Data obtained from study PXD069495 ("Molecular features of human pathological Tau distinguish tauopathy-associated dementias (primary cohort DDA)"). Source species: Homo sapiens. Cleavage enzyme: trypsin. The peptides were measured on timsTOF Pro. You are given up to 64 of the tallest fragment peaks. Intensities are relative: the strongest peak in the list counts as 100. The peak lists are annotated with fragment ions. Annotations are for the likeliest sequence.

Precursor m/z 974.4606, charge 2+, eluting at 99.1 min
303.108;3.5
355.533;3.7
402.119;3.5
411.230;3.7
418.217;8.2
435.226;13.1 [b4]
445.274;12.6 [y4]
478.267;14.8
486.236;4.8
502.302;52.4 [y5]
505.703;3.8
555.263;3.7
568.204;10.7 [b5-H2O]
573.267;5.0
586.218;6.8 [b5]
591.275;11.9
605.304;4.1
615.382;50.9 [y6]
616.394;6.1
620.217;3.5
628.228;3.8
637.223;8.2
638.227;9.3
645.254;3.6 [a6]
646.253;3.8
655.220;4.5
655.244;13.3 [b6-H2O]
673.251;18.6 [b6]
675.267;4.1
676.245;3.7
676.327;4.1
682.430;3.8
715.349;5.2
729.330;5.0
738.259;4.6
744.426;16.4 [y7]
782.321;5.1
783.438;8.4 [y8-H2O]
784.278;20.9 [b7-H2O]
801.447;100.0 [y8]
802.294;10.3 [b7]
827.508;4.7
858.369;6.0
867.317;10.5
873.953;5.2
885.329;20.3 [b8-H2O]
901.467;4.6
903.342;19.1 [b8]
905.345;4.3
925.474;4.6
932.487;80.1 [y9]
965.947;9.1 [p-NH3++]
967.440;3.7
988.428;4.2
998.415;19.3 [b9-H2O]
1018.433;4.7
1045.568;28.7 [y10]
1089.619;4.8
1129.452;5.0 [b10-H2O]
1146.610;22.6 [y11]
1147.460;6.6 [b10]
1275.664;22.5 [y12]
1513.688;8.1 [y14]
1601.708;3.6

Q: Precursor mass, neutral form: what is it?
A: In daltons, 1946.907, from (m/z − 1.00728) × 2.

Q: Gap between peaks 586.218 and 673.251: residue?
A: With a residue mass of 87.032, serine (S) matches the gap of 87.033.

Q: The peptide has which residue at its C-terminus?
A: It is lysine (K).

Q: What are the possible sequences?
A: FSLSC[Trioxidation]SETLMGELGNIAK
Conf.: very likely, 90%
Also possible: none found

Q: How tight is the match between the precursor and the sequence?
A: The calculated m/z is 974.4555, so the error is +5.2 ppm.